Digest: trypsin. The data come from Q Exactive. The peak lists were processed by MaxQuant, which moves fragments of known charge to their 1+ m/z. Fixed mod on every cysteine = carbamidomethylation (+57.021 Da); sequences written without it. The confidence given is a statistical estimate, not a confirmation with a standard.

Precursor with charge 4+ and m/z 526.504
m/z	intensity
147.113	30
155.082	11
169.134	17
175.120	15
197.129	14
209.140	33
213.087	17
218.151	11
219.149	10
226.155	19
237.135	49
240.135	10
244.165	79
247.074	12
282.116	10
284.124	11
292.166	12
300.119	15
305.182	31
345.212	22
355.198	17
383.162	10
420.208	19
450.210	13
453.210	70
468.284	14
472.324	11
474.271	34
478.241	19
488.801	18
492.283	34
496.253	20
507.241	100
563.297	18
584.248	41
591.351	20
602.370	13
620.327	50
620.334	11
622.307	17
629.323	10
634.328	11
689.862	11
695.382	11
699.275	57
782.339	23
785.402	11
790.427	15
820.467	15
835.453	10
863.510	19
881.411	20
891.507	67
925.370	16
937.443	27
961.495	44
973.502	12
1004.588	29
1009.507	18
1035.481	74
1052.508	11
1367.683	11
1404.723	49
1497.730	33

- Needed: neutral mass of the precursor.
  2101.987 Da, which is the difference m/z − 1.00728 multiplied by 4.

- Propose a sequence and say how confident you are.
  HVTDMDPEKISTELSDSAK, probability 0.99

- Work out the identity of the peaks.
  m/z 147.113: y1
m/z 209.140: a2
m/z 218.151: y2
m/z 237.135: b2
m/z 305.182: y3
m/z 355.198: internal-PEK
m/z 420.208: y4
m/z 453.210: b4
m/z 468.284: internal-PEKI
m/z 507.241: y5
m/z 584.248: b5
m/z 620.327: y6
m/z 699.275: b6
m/z 925.370: b8
m/z 937.443: y9
m/z 1404.723: y13

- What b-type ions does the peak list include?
  b2, b4, b5, b6 and b8.